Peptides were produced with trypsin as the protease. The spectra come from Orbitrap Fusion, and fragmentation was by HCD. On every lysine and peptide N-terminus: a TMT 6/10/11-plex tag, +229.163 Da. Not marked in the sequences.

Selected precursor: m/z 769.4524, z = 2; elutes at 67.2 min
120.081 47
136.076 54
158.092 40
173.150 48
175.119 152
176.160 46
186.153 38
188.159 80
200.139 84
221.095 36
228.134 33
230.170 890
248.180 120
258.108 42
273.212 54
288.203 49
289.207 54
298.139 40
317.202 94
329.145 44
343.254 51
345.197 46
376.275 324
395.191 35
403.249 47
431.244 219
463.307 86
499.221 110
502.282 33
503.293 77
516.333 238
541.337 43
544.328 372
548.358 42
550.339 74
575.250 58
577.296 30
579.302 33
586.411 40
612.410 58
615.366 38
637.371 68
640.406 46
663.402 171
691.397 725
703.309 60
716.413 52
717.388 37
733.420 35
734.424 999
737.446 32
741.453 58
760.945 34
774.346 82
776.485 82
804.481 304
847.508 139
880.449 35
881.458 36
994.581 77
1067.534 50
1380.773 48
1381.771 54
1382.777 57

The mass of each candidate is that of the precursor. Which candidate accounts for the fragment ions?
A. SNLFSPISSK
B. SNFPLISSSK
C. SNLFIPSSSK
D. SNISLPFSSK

(C)

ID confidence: high
Marked peaks: 734.424 (y_5); 230.170 (whole tag); 691.397 (b_4); 544.328 (b_3); 376.275 (y_1); 804.481 (b_5); 516.333 (a_3); 431.244 (b_2); 663.402 (a_4); 847.508 (y_6); 317.202 (b_1); 463.307 (y_2); 200.139 (NL-CO internal); 776.485 (a_5); 994.581 (y_7); 550.339 (y_3); 637.371 (y_4); 289.207 (a_1); 716.413 (y_5-H2O); 120.081 (F immonium); 403.249 (a_2); 760.945 (p-NH3++); 228.134 (NL internal)